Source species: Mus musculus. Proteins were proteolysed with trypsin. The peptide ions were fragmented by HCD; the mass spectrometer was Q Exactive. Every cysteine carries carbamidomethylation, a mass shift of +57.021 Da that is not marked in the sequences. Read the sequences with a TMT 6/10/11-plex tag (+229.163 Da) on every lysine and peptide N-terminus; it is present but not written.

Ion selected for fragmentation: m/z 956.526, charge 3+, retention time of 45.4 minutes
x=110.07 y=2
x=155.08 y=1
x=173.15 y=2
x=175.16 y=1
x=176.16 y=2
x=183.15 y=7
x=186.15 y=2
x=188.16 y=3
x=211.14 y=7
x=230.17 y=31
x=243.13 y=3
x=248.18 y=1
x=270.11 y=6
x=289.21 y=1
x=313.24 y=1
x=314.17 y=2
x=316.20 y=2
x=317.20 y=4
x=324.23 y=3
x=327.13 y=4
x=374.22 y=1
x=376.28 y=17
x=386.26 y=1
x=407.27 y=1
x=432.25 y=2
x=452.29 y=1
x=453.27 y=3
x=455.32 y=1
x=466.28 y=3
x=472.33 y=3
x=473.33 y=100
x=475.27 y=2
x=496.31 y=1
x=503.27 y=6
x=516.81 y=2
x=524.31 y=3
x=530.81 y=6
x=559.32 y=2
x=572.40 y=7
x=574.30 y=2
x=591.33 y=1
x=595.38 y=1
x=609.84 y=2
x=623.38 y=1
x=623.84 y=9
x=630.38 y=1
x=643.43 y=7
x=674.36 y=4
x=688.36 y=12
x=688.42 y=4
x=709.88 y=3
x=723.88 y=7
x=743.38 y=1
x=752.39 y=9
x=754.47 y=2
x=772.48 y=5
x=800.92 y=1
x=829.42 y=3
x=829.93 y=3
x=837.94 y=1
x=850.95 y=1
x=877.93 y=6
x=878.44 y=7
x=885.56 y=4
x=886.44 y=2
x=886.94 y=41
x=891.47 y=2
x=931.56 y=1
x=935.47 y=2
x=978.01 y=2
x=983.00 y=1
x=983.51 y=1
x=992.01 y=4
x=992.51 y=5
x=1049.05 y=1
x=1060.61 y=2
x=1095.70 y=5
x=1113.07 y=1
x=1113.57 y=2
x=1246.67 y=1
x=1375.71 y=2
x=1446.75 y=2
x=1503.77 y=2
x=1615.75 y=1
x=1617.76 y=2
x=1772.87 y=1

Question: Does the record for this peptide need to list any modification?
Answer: No reportable modification.

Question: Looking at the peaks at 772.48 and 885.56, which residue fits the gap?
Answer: Gap of 113.08 observed, consistent with residue mass 113.08 for leucine or isoleucine (L/I).

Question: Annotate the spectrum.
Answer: y(2) 473.33 | b(14)(2+) 886.94 | tag ion 230.17 | y(1) 376.28 | b(9)(2+) 688.36 | b(11)(2+) 752.39 | b(8)(2+) 623.84 | b(10)(2+) 723.88 | y(4) 643.43 | PL internal 211.14 | y(3) 572.40 | PL-CO internal 183.15 | b(14)-H2O(2+) isotope 878.44 | b(3) 503.27 | PGD internal 270.11 | b(6)(2+) 530.81 | b(14)-H2O(2+) 877.93 | b(16)(2+) isotope 992.51 | y(5) 772.48 | y(8) 1095.70 | b(1) 317.20 | GPGD internal 327.13 | y(6) 885.56 | b(16)(2+) 992.01 | PLLEA internal 524.31 | b(13)(2+) isotope 829.93 | b(5)(2+) 466.28 | PLL internal 324.23 | PLLE internal 453.27 | b(13)(2+) 829.42 | LE internal 243.13 | b(15)(2+) 935.47 | LEA internal 314.17 | b(6) 1060.61 | b(9) 1375.71 | b(18)(2+) isotope 1113.57 | b(11) 1503.77 | b(10) 1446.75 | b(7)(2+) 559.32 | y(5)-H2O 754.47 | a(3) 475.27 | b(4) 574.30 | a(1) 289.21 | b(16)-H2O(2+) isotope 983.51 | b(12)(2+) 800.92 | b(8) 1246.67 | y(2)-H2O 455.32 | b(18)(2+) 1113.07 | GP internal 155.08 | PLLEAV internal 623.38 | b(5) 931.56 | b(14) 1772.87 | b(2) 374.22 | b(11)-H2O(2+) 743.38 | b(16)-H2O(2+) 983.00

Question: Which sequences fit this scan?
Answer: SGEAKEGEEAGPGDPLLEAVPK
Estimated probability: 99%
Next best: nothing close